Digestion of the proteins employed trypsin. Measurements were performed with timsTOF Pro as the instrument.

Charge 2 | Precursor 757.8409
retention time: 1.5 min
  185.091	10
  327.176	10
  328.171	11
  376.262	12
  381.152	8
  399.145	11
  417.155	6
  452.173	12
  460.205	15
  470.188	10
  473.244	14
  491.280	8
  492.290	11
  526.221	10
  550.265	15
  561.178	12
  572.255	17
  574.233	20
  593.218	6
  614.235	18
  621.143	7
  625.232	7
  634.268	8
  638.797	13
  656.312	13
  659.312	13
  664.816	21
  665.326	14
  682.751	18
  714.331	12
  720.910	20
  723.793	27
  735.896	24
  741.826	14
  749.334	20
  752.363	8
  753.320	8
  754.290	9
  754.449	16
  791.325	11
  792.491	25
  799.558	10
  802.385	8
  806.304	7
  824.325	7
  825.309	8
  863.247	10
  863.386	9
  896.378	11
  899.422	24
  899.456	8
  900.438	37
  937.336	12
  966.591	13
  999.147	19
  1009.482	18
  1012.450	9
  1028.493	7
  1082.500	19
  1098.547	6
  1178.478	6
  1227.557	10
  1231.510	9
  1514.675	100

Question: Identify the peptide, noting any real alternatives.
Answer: GETEAQTC[Carbamidomethyl]FDTKK
Confidence in the match: 98%
Also possible: n/a

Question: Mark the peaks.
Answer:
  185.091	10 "?"
  327.176	10 "?"
  328.171	11 "?"
  376.262	12 "y3"
  381.152	8 "?"
  399.145	11 "b4-H2O"
  417.155	6 "b4"
  452.173	12 "?"
  460.205	15 "?"
  470.188	10 "b5-H2O"
  473.244	14 "?"
  491.280	8 "y4"
  492.290	11 "?"
  526.221	10 "?"
  550.265	15 "?"
  561.178	12 "?"
  572.255	17 "?"
  574.233	20 "?"
  593.218	6 "?"
  614.235	18 "?"
  621.143	7 "?"
  625.232	7 "?"
  634.268	8 "?"
  638.797	13 "?"
  656.312	13 "?"
  659.312	13 "?"
  664.816	21 "y11++"
  665.326	14 "?"
  682.751	18 "?"
  714.331	12 "?"
  720.910	20 "?"
  723.793	27 "?"
  735.896	24 "?"
  741.826	14 "?"
  749.334	20 "precursor-NH3++"
  752.363	8 "?"
  753.320	8 "?"
  754.290	9 "?"
  754.449	16 "?"
  791.325	11 "?"
  792.491	25 "?"
  799.558	10 "?"
  802.385	8 "?"
  806.304	7 "?"
  824.325	7 "?"
  825.309	8 "?"
  863.247	10 "?"
  863.386	9 "?"
  896.378	11 "?"
  899.422	24 "y7"
  899.456	8 "?"
  900.438	37 "?"
  937.336	12 "?"
  966.591	13 "?"
  999.147	19 "?"
  1009.482	18 "y8-H2O"
  1012.450	9 "?"
  1028.493	7 "?"
  1082.500	19 "?"
  1098.547	6 "?"
  1178.478	6 "?"
  1227.557	10 "y10"
  1231.510	9 "?"
  1514.675	100 "precursor"